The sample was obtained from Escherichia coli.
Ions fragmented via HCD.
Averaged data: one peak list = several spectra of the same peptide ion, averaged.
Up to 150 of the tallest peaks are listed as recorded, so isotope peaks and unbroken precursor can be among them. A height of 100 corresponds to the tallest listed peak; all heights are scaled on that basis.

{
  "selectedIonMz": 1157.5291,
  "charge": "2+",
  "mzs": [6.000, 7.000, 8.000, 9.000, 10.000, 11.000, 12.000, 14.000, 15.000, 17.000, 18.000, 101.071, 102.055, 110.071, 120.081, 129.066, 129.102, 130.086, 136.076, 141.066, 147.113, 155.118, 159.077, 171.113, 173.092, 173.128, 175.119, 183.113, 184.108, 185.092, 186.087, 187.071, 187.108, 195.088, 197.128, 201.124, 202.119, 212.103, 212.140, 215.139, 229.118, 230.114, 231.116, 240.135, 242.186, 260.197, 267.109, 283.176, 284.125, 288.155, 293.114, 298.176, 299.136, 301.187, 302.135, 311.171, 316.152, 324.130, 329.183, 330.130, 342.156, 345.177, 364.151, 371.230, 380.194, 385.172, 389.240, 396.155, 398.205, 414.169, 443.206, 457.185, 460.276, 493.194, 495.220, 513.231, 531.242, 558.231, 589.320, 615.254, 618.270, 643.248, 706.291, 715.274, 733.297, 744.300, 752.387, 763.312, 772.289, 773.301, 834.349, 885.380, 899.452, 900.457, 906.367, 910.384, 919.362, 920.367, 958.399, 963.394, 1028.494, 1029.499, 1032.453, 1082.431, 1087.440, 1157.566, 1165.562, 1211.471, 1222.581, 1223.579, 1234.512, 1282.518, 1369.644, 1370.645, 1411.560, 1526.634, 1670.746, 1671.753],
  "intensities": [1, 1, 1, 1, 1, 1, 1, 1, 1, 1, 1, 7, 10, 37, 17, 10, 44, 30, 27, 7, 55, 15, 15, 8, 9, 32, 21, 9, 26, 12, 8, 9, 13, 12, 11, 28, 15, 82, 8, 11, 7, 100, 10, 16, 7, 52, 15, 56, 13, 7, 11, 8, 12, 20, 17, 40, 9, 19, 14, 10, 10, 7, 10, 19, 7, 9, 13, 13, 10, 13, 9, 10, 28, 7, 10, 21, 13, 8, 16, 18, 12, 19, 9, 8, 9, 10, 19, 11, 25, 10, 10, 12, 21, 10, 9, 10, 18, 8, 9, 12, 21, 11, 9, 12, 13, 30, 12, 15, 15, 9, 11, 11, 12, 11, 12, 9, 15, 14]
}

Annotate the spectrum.
a2 = 101.07; imm. E = 102.06; imm. H = 110.07; imm. F = 120.08; b2 = 129.07; y1-H2O = 129.10; y1-NH3 = 130.09; imm. Y = 136.08; int. GT-H2O = 141.07; y1 = 147.11; int. GT = 159.08; int. LG = 171.11; int. TV-CO = 173.13; int. TV-H2O = 183.11; int. GE = 187.07; int. VS = 187.11; int. GH = 195.09; int. TV = 201.12; a3 = 202.12; b3-H2O = 212.10; int. DL = 229.12; b3 = 230.11; b3 iso1 = 231.12; y2-H2O = 242.19; y2 = 260.20; int. HE = 267.11; int. VSD-H2O = 284.13; int. TVS = 288.16; int. YE = 293.11; a4 = 301.19; int. VSD = 302.14; b4-H2O = 311.17; int. SDL = 316.15; int. GHE = 324.13; b4 = 329.18; int. EAE = 330.13; int. FGH = 342.16; int. GTVS = 345.18; int. YEA = 364.15; y3-H2O = 371.23; y3 = 389.24; b5-H2O = 398.21; int. DFGH = 457.19; y4 = 460.28; int. YEAE = 493.19; b6-H2O = 513.23; b6 = 531.24; y5 = 589.32; y6 = 752.39; y7 = 899.45; y7 iso1 = 900.46; y8 = 1028.49; y8 iso1 = 1029.50; y9 = 1165.56; y10 = 1222.58; y10 iso1 = 1223.58; y11 = 1369.64; y11 iso1 = 1370.65; y14 = 1670.75; y14 iso1 = 1671.75

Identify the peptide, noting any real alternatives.
AGTVSDLGEDFGHEFYEAELK (very high, 99%)

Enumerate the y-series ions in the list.
y1, y2, y3, y4, y5, y6, y7, y8, y9, y10, y11 and y14.

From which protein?
Aerobic glycerol-3-phosphate dehydrogenase (glpD, P13035), residues 432 to 452.

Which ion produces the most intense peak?
The identity of the m/z 230.114 peak is b3: the first 3 residues (AGT), charge 1+.